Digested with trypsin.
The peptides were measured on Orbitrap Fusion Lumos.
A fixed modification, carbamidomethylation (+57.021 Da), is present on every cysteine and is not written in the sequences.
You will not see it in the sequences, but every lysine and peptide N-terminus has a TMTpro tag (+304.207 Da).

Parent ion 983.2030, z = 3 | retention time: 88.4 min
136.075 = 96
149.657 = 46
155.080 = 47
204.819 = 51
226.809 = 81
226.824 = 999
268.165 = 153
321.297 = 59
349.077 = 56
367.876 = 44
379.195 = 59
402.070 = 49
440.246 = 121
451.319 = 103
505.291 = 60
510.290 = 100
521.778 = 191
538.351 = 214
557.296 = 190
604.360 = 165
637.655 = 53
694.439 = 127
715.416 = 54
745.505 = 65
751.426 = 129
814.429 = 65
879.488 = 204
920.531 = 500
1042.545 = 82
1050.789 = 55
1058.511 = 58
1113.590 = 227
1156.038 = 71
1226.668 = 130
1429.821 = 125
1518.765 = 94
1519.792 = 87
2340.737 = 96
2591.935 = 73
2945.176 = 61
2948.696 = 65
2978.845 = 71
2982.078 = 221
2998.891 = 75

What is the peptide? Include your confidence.
EAVFQYALYEPGLLEPEGVSK
Certainty: 99%
Competing matches: -

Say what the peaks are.
| m/z | ion |
|---|---|
| 920.531 | y6 |
| 1113.590 | b7 |
| 538.351 | y2 |
| 879.488 | b5 |
| 604.360 | b3 |
| 268.165 | internal PGL |
| 1226.668 | b8 |
| 751.426 | b4 |
| 694.439 | y4 |
| 1429.821 | y11 |
| 451.319 | y1 |
| 510.290 | internal PGLLE |
| 136.075 | immonium Y |
| 1518.765 | b10 |
| 1042.545 | b6 |
| 505.291 | b2 |
| 715.416 | y11++ |
| 155.080 | internal PG |

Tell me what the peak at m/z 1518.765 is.
The peak at m/z 1518.765 is assigned to b10, which represents the first 10 residues (EAVFQYALYE), charge 1+.

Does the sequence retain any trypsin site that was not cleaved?
Count: 0.